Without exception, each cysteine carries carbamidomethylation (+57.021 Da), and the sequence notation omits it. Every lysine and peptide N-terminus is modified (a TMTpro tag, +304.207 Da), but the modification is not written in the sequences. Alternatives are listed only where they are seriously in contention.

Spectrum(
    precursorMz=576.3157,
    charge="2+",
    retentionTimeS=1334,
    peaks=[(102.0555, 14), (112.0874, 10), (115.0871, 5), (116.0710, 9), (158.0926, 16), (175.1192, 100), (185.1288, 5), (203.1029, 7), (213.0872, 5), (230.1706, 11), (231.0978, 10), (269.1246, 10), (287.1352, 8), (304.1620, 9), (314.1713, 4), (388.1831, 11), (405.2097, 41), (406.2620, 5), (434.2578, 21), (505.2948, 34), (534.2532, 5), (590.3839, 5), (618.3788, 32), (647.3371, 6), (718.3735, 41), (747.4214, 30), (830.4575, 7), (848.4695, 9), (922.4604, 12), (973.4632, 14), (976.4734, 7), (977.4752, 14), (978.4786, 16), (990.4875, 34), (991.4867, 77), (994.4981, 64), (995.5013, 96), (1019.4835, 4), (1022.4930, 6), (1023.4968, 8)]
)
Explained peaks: y1+ = 175.1192; y2+ = 304.1620; y3+ = 405.2097; y4+ = 534.2532; y5+ = 647.3371; y6+ = 718.3735; b1+ = 434.2578; b2+ = 505.2948; b3+ = 618.3788; b4+ = 747.4214; b5+ = 848.4695; y1-NH3+ = 158.0926; y2-NH3+ = 287.1352; y3-NH3+ = 388.1831; b5-H2O+ = 830.4575; a1+ = 406.2620; a3+ = 590.3839; internal AL = 185.1288; internal ET-CO = 203.1029; internal ET-H2O = 213.0872; internal ET = 231.0978; internal ALE = 314.1713; imm(E) = 102.0555; imm(R-NH3) = 112.0874
Leading candidate: EALETER
Certainty: firm, 99%
Modifications: only the fixed ones | Monoisotopic mass: 1150.6155 Da | Bonds covered: 6 of 6 | Organism: Homo sapiens | Observed mass: 1150.617 Da | Residues the ladder does not order: none

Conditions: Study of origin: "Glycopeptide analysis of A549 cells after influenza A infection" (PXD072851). Conditions of this sample: organism: Homo sapiens; influenza A virus; strain: A549; material: cells; fraction: F13. The proteins were cleaved with trypsin. Ion dissociation was performed by HCD.